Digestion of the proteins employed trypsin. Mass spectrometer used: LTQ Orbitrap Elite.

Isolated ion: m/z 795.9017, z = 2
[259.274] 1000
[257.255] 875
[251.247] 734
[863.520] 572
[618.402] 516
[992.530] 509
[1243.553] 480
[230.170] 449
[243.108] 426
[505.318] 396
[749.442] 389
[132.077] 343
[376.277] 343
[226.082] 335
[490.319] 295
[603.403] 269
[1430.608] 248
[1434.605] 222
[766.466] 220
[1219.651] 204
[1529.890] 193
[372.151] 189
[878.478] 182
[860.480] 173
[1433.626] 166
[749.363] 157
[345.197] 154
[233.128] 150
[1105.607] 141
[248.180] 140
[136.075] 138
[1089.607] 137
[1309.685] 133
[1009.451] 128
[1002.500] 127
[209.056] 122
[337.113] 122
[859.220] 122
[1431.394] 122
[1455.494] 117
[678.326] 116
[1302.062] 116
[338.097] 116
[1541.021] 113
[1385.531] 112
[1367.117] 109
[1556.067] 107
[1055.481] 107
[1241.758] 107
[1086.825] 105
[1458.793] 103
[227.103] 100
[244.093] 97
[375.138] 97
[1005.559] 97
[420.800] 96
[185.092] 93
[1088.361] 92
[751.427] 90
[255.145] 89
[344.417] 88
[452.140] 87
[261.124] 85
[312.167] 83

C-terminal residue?
That is lysine (K).

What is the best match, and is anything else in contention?
  NQENLNEMIEK[TMT6plex], 0.99

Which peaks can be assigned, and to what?
226.082 (b2-17), 230.170 (cleaved tag), 243.108 (b2), 372.151 (b3), 376.277 (y1), 505.318 (y2), 618.402 (y3), 749.442 (y4), 860.480 (y5-18), 878.478 (y5), 992.530 (y6), 1105.607 (y7), 1219.651 (y8)